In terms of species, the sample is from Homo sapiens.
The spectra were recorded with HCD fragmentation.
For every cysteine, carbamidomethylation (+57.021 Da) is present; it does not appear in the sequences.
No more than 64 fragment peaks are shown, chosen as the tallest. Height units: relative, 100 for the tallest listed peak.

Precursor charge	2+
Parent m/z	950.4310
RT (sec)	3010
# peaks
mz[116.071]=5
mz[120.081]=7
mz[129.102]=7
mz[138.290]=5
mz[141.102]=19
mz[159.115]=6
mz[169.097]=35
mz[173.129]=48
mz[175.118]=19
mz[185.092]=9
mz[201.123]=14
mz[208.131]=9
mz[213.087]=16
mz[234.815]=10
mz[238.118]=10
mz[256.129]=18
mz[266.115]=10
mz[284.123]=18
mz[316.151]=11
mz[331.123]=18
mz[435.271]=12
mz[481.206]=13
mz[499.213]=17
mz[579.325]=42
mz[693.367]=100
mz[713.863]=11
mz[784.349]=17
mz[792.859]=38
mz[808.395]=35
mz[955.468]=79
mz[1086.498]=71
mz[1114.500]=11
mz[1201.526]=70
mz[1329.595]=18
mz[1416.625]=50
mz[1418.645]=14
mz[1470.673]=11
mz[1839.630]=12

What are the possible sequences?
SLDPASQDMFDNGSFLR [very high]

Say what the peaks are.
[(120.081, "immonium F"), (141.102, "int(PA-CO)"), (169.097, "int(PA)"), (173.129, "a(2)"), (175.118, "y(1)"), (185.092, "int(DP-CO)"), (201.123, "b(2)"), (213.087, "int(DP)"), (238.118, "int(PAS-H2O)"), (256.129, "int(PAS)"), (284.123, "int(DPA)"), (316.151, "b(3)"), (331.123, "int(SQD)"), (435.271, "y(3)"), (499.213, "int(PASQD)"), (579.325, "y(5)"), (693.367, "y(6)"), (784.349, "y(14)-NH3++"), (792.859, "y(14)++"), (808.395, "y(7)"), (955.468, "y(8)"), (1086.498, "y(9)"), (1201.526, "y(10)"), (1329.595, "y(11)"), (1416.625, "y(12)")]

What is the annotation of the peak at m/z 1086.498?
m/z 1086.498, ion y(9), the last 9 residues (MFDNGSFLR), charge 1+.